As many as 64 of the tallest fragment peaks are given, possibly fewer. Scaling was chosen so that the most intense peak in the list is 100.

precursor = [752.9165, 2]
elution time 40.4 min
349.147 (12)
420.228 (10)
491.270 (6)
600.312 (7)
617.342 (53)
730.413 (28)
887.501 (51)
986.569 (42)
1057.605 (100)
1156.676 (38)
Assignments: {"y5+": 617.342, "y9+": 1057.605, "y10+ +V": 1156.676, "b4+": 349.147, "y5-NH3+": 600.312}
Putative peptide: GSGFVVVEIPFTPR, probability 90%
Molecular formula: C71H109N17O19; Theoretical neutral mass: 1503.8086 Da; Error: +6.6 ppm; Share of listed intensity explained: 60%; Bonds covered: 3 of 13

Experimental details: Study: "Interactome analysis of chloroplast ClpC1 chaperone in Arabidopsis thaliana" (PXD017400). In terms of species, the sample is from Arabidopsis thaliana. Protease: trypsin. Acquisition instrument: Q Exactive.